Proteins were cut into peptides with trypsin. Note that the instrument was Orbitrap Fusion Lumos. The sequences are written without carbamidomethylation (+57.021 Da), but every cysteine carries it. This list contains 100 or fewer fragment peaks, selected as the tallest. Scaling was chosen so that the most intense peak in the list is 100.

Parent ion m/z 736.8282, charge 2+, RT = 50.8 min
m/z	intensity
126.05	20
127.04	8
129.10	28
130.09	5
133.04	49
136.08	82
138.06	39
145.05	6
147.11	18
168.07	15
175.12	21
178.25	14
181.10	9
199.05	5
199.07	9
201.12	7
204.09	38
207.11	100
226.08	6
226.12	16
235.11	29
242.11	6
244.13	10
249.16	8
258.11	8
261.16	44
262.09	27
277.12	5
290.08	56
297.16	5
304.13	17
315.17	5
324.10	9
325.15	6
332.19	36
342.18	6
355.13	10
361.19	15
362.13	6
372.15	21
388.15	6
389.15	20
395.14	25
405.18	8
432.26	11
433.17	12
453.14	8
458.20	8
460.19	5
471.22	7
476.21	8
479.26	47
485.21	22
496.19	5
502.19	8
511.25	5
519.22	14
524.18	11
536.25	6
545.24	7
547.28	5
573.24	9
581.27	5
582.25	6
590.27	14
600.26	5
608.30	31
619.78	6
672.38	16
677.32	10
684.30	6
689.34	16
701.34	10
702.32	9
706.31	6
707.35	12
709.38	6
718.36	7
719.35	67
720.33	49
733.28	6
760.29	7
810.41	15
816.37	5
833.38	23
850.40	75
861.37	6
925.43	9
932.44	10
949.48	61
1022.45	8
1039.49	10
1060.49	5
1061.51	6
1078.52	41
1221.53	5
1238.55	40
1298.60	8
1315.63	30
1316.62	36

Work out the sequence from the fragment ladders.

The precursor at m/z 736.8282 with charge 2+ has a neutral mass of 1471.642 Da.

Reading the y ions from the C-terminus, with water plus a proton (19.018) as the start:
y1 147.11: +128.09 = K
y2 261.16: +114.05 = N
y3 332.19: +71.03 = A
y4 479.26: +147.07 = F
y5 608.30: +129.04 = E
y7 850.40: +242.10 = perhaps N + Q (order unknown)
y8 949.48: +99.08 = V
y9 1078.52: +129.04 = E
y10 1238.55: +160.03 = C(+57.02)
MH+ minus the last y ion: 234.10 = perhaps A + Y, or F + S, or H + P (order unknown)

From a start of one proton (1.007), the b ions read from the N-terminal end:
b2 235.11: +234.10 = perhaps A + Y, or F + S, or H + P (order unknown)
b3 395.14: +160.03 = C(+57.02)
b4 524.18: +129.04 = E

Partial sequence: [234.10]CEV[242.10]EFANK.

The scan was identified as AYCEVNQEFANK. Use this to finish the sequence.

The gap of 234.10 is AY, calculated 234.100.
The gap of 242.10 is NQ, calculated 242.102.
The whole peptide comes to 1471.640 Da, against 1471.642 measured.

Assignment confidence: 0.99
Annotation: 207.11 is a2, 136.08 is imm. Y, 850.40 is y7, 949.48 is y8, 290.08 is internal CE, 133.04 is imm. C(cam), 479.26 is y4, 261.16 is y2, 1078.52 is y9, 1238.55 is y10, 332.19 is y3, 608.30 is y5, 235.11 is b2, 129.10 is y1-H2O, 262.09 is internal CE-CO, 395.14 is b3, 833.38 is y7-NH3, 372.15 is internal NQE, 389.15 is internal CEV, 147.11 is y1, 519.22 is internal NQEF, 524.18 is b4, 244.13 is y2-NH3, 324.10 is internal YC, 476.21 is internal QEFA, 453.14 is internal YCE, 405.18 is internal QEF, 258.11 is internal QE, 471.22 is internal EVNQ, 718.36 is y6-H2O, 619.78 is y10++, 342.18 is internal VNQ, 496.19 is a4, 277.12 is internal EF, 130.09 is y1-NH3, 1221.53 is y10-NH3, 315.17 is y3-NH3